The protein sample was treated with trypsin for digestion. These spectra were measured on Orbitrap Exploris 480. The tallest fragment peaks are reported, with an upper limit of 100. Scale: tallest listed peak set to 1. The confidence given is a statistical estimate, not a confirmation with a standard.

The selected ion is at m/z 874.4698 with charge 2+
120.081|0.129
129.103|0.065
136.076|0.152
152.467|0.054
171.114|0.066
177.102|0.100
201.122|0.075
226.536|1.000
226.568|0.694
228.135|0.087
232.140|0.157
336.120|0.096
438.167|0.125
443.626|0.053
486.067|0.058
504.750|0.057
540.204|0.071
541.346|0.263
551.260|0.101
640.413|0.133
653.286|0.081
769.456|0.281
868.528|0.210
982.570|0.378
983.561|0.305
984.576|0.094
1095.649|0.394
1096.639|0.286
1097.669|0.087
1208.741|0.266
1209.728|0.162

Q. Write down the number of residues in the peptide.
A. The peptide is 16 residues long.

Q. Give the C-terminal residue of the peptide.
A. Arginine (R)

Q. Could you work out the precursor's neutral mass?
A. 1746.925 Da [(m/z − 1.00728) × 2].

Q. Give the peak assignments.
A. y2 +GR 232.14; y5 +PLV 541.35; y6 +V 640.41; y7 +E 769.46; y8 +V 868.53; y9 +N 982.57; y10 +L 1095.65; y11 +L 1208.74; b5 540.20; b6 +L 653.29; a2 177.10; int. LN 228.14; int. DGY 336.12; imm(F) 120.08; imm(Y) 136.08

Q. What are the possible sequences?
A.
1. GFDGYLLNVEVPLVGR (prob. 99%)

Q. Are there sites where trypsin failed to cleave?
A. No missed cleavages.

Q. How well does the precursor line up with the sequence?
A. Taking 874.4725 as the calculated m/z, the error equals -3.1 ppm.

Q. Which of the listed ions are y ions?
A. y2, y5, y6, y7, y8, y9, y10 and y11.